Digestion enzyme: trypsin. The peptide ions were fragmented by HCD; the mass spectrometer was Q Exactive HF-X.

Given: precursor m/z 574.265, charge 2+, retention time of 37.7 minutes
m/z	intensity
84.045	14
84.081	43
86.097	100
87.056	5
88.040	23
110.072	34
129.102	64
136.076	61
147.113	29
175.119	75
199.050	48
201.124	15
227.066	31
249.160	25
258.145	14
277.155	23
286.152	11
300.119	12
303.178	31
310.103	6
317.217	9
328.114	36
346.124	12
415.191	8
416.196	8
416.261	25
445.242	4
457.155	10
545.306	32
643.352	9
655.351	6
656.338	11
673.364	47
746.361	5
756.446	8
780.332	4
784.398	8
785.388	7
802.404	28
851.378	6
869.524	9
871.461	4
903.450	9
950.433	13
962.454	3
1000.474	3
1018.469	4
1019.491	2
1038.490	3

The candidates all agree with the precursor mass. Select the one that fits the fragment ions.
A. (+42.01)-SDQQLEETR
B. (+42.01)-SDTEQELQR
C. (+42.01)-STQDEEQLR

Option B: (+42.01)-SDTEQELQR.

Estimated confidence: firm, 99%
Peaks accounted for: 84.045 (imm. E-H2O), 86.097 (imm. L/I), 88.040 (imm. D), 175.119 (y1), 227.066 (b2-H2O), 286.152 (y2-NH3), 303.178 (y2), 328.114 (b3-H2O), 346.124 (b3), 416.261 (y3), 457.155 (b4-H2O), 545.306 (y4), 655.351 (y5-H2O), 656.338 (y5-NH3), 673.364 (y5), 784.398 (y6-H2O), 785.388 (y6-NH3), 802.404 (y6), 903.450 (y7), 1000.474 (y8-H2O), 1018.469 (y8)